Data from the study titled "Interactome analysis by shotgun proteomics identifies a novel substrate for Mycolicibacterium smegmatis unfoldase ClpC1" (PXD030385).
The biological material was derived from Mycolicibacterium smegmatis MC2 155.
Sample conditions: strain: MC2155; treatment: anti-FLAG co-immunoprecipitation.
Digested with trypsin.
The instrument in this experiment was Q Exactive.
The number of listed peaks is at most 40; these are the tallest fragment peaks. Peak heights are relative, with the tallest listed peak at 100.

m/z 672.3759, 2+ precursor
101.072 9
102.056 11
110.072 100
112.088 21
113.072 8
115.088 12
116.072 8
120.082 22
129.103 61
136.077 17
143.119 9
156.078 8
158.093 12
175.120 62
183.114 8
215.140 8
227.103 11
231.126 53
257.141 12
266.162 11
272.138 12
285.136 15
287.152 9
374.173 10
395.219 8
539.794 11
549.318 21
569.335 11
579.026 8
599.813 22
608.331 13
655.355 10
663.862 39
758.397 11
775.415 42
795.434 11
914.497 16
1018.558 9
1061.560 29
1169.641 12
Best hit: KHFRPEFLNR, probability 99%
Modifications: none
Calculated mass: 1342.7258 Da
Backbone bonds with an ion: 5 of 9
From protein: ATP-dependent Clp protease ATP-binding subunit ClpC1 (clpC1, A0R574)
Position in protein: 703-712
Taxon: Mycolicibacterium smegmatis
Measured neutral mass: 1342.737 Da
Residues whose order the peaks leave open: F3-R4, P5-E6, F7-N9
Fragment annotation:
101.072 9 ?
102.056 11 Imm-E
110.072 100 Imm-H
112.088 21 Imm-R-NH3
113.072 8 ?
115.088 12 ?
116.072 8 ?
120.082 22 Imm-F
129.103 61 ?
136.077 17 ?
143.119 9 ?
156.078 8 ?
158.093 12 y1-NH3
175.120 62 y1
183.114 8 ?
215.140 8 ?
227.103 11 int PE
231.126 53 ?
257.141 12 int HF-CO
266.162 11 b2
272.138 12 y2-NH3
285.136 15 int HF
287.152 9 ?
374.173 10 int PEF
395.219 8 b3-H2O
539.794 11 y8++
549.318 21 y4
569.335 11 b4
579.026 8 ?
599.813 22 y9-NH3++
608.331 13 y9++
655.355 10 ?
663.862 39 parent-NH3++
758.397 11 y6-NH3
775.415 42 y6
795.434 11 b6
914.497 16 y7-NH3
1018.558 9 ?
1061.560 29 y8-NH3
1169.641 12 b9